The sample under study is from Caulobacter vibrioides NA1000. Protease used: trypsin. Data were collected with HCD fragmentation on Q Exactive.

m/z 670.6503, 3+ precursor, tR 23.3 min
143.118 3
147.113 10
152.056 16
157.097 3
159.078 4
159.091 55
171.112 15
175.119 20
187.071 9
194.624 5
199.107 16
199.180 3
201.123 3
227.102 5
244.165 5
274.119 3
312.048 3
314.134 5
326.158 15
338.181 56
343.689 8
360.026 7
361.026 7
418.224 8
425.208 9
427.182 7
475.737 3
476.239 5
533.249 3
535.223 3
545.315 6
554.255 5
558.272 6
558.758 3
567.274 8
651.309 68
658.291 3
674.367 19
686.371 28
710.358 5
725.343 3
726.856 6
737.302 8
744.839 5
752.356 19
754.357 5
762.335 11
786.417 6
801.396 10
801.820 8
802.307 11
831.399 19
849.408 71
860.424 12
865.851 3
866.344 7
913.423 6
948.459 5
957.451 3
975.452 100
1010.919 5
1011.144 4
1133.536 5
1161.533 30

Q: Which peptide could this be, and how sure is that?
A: FRQLEGEDWPTPTDYR
Probability correct: 99%

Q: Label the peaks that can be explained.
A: b8+ (975.45), y7+ (849.41), y5+ (651.31), y2+ (338.18), immonium W (159.09), b9+ (1161.53), y1+ (175.12), y7-H2O+ (831.40), y6+ (752.36), b5+ (674.37), int. PT (199.11), y5++ (326.16), int. PT-CO (171.11), b7+ (860.42), y7++ (425.21), int. EG (187.07), b4+ (545.32), a9+ (1133.54), int. PTD (314.13), y4+ (554.26), int. EG-CO (159.08)

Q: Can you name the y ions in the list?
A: y1, y2, y4, y5, y6 and y7.

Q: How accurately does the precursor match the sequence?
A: By calculation the m/z is 670.6499, which means an error of +0.6 ppm.

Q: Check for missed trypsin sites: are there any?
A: 1 missed: after R2.

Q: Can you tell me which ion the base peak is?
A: m/z 975.452 = b8+; the first 8 residues (FRQLEGED), charge 1+.